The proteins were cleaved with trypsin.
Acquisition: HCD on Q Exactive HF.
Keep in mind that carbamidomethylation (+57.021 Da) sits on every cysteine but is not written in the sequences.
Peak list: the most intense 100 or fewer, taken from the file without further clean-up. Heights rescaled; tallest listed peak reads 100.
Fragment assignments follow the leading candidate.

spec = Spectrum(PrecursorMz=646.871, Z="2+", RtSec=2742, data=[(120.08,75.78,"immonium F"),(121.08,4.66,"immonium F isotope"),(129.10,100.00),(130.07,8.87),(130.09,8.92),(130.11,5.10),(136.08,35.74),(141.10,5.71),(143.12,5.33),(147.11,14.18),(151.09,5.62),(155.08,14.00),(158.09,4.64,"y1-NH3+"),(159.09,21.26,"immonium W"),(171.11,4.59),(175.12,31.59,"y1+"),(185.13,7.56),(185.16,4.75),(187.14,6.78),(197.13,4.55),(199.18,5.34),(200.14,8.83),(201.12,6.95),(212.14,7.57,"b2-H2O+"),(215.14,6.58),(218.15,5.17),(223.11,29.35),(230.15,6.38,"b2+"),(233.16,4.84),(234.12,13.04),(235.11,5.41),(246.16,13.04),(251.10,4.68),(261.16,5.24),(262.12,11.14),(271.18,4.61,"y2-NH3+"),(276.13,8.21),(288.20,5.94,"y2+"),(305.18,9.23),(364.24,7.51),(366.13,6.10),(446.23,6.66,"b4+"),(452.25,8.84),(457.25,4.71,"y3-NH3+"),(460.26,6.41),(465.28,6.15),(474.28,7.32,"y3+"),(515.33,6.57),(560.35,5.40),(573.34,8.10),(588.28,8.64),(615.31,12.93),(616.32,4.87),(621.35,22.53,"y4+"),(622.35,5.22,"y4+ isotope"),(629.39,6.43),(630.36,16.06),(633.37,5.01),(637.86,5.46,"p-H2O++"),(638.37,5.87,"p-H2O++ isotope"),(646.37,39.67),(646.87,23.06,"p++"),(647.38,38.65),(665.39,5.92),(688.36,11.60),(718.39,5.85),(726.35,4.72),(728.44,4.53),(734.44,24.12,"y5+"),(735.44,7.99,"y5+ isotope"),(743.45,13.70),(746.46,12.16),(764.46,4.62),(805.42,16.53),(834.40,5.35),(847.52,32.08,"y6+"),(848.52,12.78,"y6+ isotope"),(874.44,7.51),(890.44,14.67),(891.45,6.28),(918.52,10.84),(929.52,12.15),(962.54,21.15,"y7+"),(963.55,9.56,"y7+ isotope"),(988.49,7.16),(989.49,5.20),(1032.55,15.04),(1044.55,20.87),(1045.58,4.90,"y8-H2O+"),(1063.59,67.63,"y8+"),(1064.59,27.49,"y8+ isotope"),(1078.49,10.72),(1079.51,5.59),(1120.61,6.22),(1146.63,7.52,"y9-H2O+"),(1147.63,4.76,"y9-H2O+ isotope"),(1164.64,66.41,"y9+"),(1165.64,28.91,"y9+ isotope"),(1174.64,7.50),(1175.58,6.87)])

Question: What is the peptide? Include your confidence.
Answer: {"KTTDLLFWLR": 0.99}

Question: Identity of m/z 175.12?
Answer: The ion observed at m/z 175.12 is y1+. It represents the last residue (R), charge 1+.

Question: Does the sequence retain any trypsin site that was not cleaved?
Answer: The number of missed sites is 1: after K1.

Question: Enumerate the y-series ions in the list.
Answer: y1, y2, y3, y4, y5, y6, y7, y8 and y9.

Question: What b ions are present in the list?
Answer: b2 and b4.